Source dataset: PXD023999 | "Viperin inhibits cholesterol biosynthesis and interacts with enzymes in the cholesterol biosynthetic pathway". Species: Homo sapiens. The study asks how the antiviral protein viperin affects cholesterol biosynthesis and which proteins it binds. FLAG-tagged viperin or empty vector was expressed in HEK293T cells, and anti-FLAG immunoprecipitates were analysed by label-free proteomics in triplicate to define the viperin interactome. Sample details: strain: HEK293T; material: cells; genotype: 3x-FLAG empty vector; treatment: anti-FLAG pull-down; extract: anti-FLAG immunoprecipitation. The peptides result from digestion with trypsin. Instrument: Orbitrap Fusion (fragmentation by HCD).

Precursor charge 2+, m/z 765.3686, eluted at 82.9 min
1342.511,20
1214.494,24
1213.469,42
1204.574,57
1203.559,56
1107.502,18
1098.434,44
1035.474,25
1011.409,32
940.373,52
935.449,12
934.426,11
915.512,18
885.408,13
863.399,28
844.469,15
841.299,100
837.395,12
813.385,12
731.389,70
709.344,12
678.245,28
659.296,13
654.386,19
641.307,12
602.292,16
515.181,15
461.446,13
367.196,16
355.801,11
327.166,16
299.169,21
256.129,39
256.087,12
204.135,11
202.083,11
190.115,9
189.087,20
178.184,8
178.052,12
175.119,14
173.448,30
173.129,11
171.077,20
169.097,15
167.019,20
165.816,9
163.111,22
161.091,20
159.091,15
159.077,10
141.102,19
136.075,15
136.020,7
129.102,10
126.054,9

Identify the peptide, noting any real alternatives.
TGPAPATAGFYEYGK [0.99]

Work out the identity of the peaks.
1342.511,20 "?"
1214.494,24 "?"
1213.469,42 "?"
1204.574,57 "?"
1203.559,56 "y11"
1107.502,18 "?"
1098.434,44 "?"
1035.474,25 "y9"
1011.409,32 "?"
940.373,52 "?"
935.449,12 "?"
934.426,11 "y8"
915.512,18 "?"
885.408,13 "?"
863.399,28 "y7"
844.469,15 "?"
841.299,100 "?"
837.395,12 "?"
813.385,12 "?"
731.389,70 "?"
709.344,12 "?"
678.245,28 "?"
659.296,13 "y5"
654.386,19 "?"
641.307,12 "?"
602.292,16 "y11²⁺"
515.181,15 "?"
461.446,13 "?"
367.196,16 "y3"
355.801,11 "?"
327.166,16 "b4"
299.169,21 "a4"
256.129,39 "b3"
256.087,12 "?"
204.135,11 "y2"
202.083,11 "?"
190.115,9 "?"
189.087,20 "?"
178.184,8 "?"
178.052,12 "?"
175.119,14 "?"
173.448,30 "?"
173.129,11 "?"
171.077,20 "?"
169.097,15 "?"
167.019,20 "?"
165.816,9 "?"
163.111,22 "?"
161.091,20 "?"
159.091,15 "?"
159.077,10 "b2"
141.102,19 "?"
136.075,15 "immonium Y"
136.020,7 "?"
129.102,10 "y1-H2O"
126.054,9 "?"
Probably co-isolated: HGYEKPTPIQTQAIPAIMSGR (3+, m/z 765.73): y1 = 175.119, y7 = 731.389, b7 = 813.385, y8 = 844.469, y9 = 915.512